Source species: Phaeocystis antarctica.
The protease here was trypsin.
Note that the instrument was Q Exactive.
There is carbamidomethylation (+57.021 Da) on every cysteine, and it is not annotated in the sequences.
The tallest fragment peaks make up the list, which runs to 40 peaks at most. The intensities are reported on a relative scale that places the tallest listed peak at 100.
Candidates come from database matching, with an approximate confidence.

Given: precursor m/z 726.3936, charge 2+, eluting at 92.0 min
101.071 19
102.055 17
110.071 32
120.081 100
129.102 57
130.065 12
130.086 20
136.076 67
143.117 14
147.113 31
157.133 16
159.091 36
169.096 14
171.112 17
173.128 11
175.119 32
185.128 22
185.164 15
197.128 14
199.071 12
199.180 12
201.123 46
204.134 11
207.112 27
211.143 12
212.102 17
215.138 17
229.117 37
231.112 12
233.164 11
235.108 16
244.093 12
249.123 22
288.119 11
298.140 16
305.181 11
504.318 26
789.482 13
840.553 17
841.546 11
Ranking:
1. EFSEAVLTAPFLK (90%)
Modifications: none | Chemical formula: C69H106N14O20 | Calculated mass: 1450.7708 Da | Matched intensity: 33% | Bond coverage: 3 of 12 | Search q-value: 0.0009 | From protein: (d)CMP kinase (PANT1444_LOCUS16322, A0A7S0HVR3) | Measured neutral mass: 1450.773 Da
Ions assigned:
y1 147.113
y4 504.318
y7 789.482
y1-H2O 129.102
y1-NH3 130.086
a1 102.055
a2 249.123
int SEA 288.119
Imm-F 120.081